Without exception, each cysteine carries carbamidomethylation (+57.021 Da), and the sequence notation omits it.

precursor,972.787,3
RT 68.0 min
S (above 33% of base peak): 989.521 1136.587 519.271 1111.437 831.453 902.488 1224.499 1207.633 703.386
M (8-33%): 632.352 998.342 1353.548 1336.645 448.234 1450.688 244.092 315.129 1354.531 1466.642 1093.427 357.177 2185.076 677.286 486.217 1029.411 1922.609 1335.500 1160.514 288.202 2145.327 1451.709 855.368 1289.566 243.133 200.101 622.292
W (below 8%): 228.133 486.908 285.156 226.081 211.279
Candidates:
#1 TGLSM(+15.99)DDM(+15.99)DLIELNEAFSAQALACIR, probability 99%
Monoisotopic mass: 2915.3351 Da | Share of listed intensity explained: 86% | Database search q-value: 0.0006
Matched peaks: 200.101 (internal AQ); 226.081 (internal NE-H2O); 228.133 (internal LN); 243.133 (internal IE); 244.092 (internal NE); 288.202 (y2); 315.129 (internal NEA); 357.177 (internal ELN); 448.234 (y3); 486.217 (internal ELNE); 519.271 (y4); 632.352 (y5); 703.386 (y6); 831.453 (y7); 902.488 (y8); 989.521 (y9); 998.342 (b9); 1093.427 (b10-H2O); 1111.437 (b10); 1136.587 (y10); 1160.514 (b11-CH4SO); 1207.633 (y11); 1224.499 (b11); 1336.645 (y12); 1353.548 (b12); 1450.688 (y13); 1466.642 (b13)

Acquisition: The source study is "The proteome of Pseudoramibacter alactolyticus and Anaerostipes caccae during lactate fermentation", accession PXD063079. The study covers Anaerostipes caccae and Pseudoramibacter alactolyticus. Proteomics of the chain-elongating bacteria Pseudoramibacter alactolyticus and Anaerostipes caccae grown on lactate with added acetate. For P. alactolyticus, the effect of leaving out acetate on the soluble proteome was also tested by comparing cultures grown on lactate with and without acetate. Sample details: material: cells; time: mid-exponential phase. The peptides result from digestion with trypsin. The spectra come from Q Exactive, and fragmentation was by HCD.